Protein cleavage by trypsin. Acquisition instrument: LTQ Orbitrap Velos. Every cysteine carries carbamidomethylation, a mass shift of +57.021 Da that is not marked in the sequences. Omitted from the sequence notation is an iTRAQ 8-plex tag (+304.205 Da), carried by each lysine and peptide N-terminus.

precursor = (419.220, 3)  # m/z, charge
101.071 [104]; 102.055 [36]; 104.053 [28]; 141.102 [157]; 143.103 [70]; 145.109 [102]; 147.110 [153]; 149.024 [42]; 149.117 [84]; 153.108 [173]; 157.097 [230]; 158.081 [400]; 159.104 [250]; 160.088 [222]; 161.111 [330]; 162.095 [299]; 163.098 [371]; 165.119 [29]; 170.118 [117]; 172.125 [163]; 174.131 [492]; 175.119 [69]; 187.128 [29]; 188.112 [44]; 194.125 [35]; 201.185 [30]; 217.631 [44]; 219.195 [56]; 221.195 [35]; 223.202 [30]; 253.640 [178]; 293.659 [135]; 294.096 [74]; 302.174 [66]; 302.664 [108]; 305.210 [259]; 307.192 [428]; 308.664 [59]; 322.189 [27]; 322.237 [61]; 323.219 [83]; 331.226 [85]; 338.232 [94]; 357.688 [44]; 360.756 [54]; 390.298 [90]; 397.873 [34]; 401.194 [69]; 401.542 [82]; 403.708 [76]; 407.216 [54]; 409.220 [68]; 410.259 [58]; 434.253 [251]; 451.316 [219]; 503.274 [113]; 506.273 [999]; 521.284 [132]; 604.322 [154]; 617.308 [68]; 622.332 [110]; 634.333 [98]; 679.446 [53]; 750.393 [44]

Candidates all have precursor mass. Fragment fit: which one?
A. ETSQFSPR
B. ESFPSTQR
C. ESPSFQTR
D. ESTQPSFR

Best fit: D
For the b and y ions, the match counts are 7 for A, 3 for B, 3 for C and 10 for D.

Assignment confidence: fairly high, 90%
Assigned peaks: 175.119 y1 +R; 322.189 y2 +F; 409.220 y3 +S; 506.273 y4 +P; 253.640 y4²⁺; 634.333 y5 +Q; 434.253 b1 +E; 521.284 b2 +S; 622.332 b3 +T; 750.393 b4 +Q; 617.308 y5-NH3; 308.664 y5-H2O²⁺; 503.274 b2-H2O; 604.322 b3-H2O; 101.071 immonium Q; 102.055 immonium E